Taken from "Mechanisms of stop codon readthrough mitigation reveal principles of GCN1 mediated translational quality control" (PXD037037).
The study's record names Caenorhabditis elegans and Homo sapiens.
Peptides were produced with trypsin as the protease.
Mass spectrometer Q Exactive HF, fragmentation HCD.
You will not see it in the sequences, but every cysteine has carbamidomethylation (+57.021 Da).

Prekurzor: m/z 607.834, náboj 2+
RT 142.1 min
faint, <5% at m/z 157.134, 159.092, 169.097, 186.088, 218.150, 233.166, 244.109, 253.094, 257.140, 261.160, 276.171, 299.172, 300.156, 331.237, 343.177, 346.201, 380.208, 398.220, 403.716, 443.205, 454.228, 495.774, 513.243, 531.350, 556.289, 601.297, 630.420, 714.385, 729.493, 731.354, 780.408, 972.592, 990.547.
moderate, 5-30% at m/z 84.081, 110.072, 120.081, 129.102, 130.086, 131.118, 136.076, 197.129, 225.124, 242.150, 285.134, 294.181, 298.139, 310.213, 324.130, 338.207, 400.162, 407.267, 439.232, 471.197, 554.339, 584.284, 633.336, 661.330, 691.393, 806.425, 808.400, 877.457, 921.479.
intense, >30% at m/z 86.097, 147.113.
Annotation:
y1	147.11
y2	294.18
y3	407.27
y4	554.34
y5	691.39
y5^2	346.20
y6	806.43
y6^2	403.72
y7	877.46
y7^2	439.23
y8	990.55
y8^2	495.77
b2	225.12
b3	338.21
b6	661.33
b7	808.40
b8	921.48
y1-18	129.10
y1-17	130.09
y2-18	276.17
a2	197.13
a3	310.21
a6	633.34
a7	780.41
int(FL-28)	233.17
int(DH)	253.09
int(HF-28)	257.14
int(FL)	261.16
int(HF)	285.13
int(IAD)	300.16
int(ADH)	324.13
int(HFL)	398.22
int(DHF)	400.16
int(ADHF)	471.20
int(DHFL)	513.24
imm K-17	84.08
imm L/I	86.10
imm H	110.07
imm F	120.08
Leading candidate: [Gln->pyro-Glu]-QLIADHFLFK
Conf.: 99%
Modified residues: cyclisation to pyroglutamate on the N-terminus
Formula: C60H87N13O14
Backbone bonds with an ion: 8 of 9
Order not fixed by the main ion series: Q1-L2
Probably co-isolated: IQGWVVSLLAK, 2+, precursor 607.37. Ions: y2 218.15, b2 242.15, b3 299.17, y5 531.35, y6 630.42, y7 729.49, y9 972.59